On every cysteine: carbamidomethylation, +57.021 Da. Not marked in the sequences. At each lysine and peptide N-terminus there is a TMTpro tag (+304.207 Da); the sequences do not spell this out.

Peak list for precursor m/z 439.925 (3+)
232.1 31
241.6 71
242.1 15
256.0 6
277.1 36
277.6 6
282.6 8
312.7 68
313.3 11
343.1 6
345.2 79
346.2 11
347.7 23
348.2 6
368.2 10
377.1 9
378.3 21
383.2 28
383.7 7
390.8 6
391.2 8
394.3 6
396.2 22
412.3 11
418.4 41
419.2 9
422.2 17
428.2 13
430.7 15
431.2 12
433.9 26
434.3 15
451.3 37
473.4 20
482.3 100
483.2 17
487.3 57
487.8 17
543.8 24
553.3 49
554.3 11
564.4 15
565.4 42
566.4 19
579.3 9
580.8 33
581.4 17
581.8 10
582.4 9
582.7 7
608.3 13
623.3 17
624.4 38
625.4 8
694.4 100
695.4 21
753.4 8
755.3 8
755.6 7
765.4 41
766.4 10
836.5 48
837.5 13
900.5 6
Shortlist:
1. LFEAAHLGR | 0.99
Molecular formula: C54[13C]7H97N15[15N]2O15
Explained intensity: 68%
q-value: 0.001
Protein: Hydrolase, putative (KY5_6755c, A0A291QJZ1)
Position in protein: 47-55
Species: Streptomyces formicae
Order taken from the database: G8-R9
Interpreted peaks:
232.1 31 y2
241.6 71 y4 2+
242.1 15 n/a
256.0 6 n/a
277.1 36 y5 2+
277.6 6 n/a
282.6 8 n/a
312.7 68 y6 2+
313.3 11 n/a
343.1 6 n/a
345.2 79 y3
346.2 11 n/a
347.7 23 n/a
348.2 6 n/a
368.2 10 n/a
377.1 9 y7 2+
378.3 21 n/a
383.2 28 b4 2+
383.7 7 n/a
390.8 6 n/a
391.2 8 n/a
394.3 6 n/a
396.2 22 n/a
412.3 11 n/a
418.4 41 b1
419.2 9 b1 13C
422.2 17 n/a
428.2 13 n/a
430.7 15 n/a
431.2 12 n/a
433.9 26 p-H2O 3+
434.3 15 n/a
451.3 37 n/a
473.4 20 n/a
482.3 100 y4
483.2 17 y4 13C
487.3 57 b6 2+
487.8 17 n/a
543.8 24 b7 2+
553.3 49 y5
554.3 11 y5 13C
564.4 15 n/a
565.4 42 b2
566.4 19 b2 13C
579.3 9 n/a
580.8 33 n/a
581.4 17 n/a
581.8 10 n/a
582.4 9 n/a
582.7 7 n/a
608.3 13 n/a
623.3 17 n/a
624.4 38 y6
625.4 8 y6 13C
694.4 100 b3
695.4 21 b3 13C
753.4 8 y7
755.3 8 n/a
755.6 7 n/a
765.4 41 b4
766.4 10 b4 13C
836.5 48 b5
837.5 13 b5 13C
900.5 6 y8

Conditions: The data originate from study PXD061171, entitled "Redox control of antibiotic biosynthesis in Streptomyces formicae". The sample was taken from Streptomyces formicae. Recorded for this sample: material: whole-cell biomass; medium: SFM agar; time: 5 days growth. Digested with trypsin. Precursors were fragmented using CID; instrument: Orbitrap Eclipse. Low-resolution MS/MS; allow 0.5 m/z on fragment masses.